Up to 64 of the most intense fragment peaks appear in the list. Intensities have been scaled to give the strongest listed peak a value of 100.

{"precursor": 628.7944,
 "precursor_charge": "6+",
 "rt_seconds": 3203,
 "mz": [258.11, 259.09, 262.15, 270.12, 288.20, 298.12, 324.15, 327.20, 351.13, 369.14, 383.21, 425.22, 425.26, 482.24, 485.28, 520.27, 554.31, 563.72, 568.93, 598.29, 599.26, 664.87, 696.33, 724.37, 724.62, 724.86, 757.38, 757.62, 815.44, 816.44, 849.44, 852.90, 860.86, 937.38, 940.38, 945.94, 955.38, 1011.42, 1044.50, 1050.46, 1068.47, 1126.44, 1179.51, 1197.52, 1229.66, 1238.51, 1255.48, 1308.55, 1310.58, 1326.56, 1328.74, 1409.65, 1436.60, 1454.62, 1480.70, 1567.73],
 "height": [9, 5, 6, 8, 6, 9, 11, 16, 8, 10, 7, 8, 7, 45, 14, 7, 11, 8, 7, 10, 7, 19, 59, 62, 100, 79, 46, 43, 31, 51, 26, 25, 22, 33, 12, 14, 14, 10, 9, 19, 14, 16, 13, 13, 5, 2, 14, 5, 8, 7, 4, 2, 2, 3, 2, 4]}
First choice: EWAEHSSQLEEQQVPVWHSAVDTNMTGHEHIR, very high
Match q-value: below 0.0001 | Protein: Scaffold attachment factor B2 (Safb2, Q80YR5) | Residues: 887-918
Ion assignments: {"y2": 288.20, "b2-H2O": 298.12, "int PVW": 383.21, "y7²⁺": 425.22, "y3": 425.26, "y8-NH3²⁺": 482.24, "int PVWH": 520.27, "y4": 554.31, "y15³⁺": 568.93, "y10²⁺": 598.29, "b10²⁺": 599.26, "y18³⁺": 696.33, "y7": 849.44, "y15²⁺": 852.90, "b8-H2O": 937.38, "y16²⁺": 945.94, "b8": 955.38, "b9-H2O": 1050.46, "b9": 1068.47, "b10-H2O": 1179.51, "b10": 1197.52, "b11-H2O": 1308.55, "y11": 1310.58, "b11": 1326.56, "y12": 1409.65, "b12-H2O": 1436.60, "b12": 1454.62, "y13": 1480.70, "y14": 1567.73}
Probable second peptide in the scan: YGDFRADDADEFGYSR, charge 3, m/z 628.60; its peaks: y2 262.15, b8 940.38, b9 1011.42, b10 1126.44, b11 1255.48

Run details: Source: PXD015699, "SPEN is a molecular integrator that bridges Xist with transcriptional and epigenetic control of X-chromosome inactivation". Organism: Mus musculus. Sample details: material: nuclear extract; extract: GFP-trap immunoprecipitate. Protease for the digest: trypsin. Tandem mass spectra were obtained on Q Exactive HF-X by means of HCD fragmentation.